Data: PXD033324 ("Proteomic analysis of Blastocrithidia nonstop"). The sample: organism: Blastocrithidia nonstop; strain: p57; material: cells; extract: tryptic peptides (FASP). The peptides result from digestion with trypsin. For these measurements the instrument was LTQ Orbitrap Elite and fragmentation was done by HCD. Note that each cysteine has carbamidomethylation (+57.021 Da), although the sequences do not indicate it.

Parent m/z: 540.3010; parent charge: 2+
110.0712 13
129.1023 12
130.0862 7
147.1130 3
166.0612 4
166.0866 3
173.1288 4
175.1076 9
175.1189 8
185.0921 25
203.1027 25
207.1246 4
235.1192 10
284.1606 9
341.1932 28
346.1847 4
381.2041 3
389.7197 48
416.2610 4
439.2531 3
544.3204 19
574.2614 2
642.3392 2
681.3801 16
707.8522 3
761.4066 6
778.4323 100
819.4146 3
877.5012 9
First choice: TTVPHQQLR [high, 99%]
Monoisotopic mass: 1078.5883 Da
Error: -0.8 ppm
Explained intensity: 88%
Bonds covered: 6 of 8
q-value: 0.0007
Order not shown by the fragments: Q7-L8
Assignments: 110.0712 -> immonium H; 175.1076 -> a2+; 175.1189 -> y1+; 185.0921 -> b2-H2O+; 203.1027 -> b2+; 207.1246 -> internal PH-CO; 235.1192 -> internal PH; 284.1606 -> b3-H2O+; 341.1932 -> y5++; 381.2041 -> y6-NH3++; 389.7197 -> y6++; 416.2610 -> y3+; 439.2531 -> y7++; 544.3204 -> y4+; 681.3801 -> y5+; 761.4066 -> y6-NH3+; 778.4323 -> y6+; 877.5012 -> y7+